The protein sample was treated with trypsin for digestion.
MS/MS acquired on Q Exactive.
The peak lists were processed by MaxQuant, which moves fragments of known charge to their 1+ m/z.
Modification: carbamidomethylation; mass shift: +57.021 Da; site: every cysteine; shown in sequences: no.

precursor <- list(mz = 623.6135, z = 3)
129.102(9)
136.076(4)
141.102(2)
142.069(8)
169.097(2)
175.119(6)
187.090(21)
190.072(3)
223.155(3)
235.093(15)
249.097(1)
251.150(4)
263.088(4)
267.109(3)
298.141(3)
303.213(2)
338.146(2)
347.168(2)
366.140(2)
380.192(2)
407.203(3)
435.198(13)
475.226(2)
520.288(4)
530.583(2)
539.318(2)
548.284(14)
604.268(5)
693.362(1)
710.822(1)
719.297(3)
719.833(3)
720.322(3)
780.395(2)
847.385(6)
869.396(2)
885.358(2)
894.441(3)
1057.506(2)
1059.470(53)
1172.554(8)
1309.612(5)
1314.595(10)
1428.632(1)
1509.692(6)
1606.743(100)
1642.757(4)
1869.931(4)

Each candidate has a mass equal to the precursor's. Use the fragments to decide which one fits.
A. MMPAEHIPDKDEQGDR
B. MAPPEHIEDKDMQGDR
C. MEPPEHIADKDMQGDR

The answer is A.

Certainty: 0.99
Annotation: int PA-CO 141.10; int PA 169.10; y_1+ 175.12; int HI-CO 223.16; a_2+ 235.09; int EH-H2O 249.10; int HI 251.15; b_2+ 263.09; int EH 267.11; int PAE 298.14; int AEH 338.15; y_3+ 347.17; int EHI 380.19; int PAEH 435.20; y_4+ 475.23; int PAEHI 548.28; y_5+ 604.27; y_12-H2O++ 710.82; y_6+ 719.30; y_12++ 719.83; y_7+ 847.39; y_15++ 869.40; y_9+ 1059.47; y_10+ 1172.55; y_11+ 1309.61; y_13+ 1509.69; y_14+ 1606.74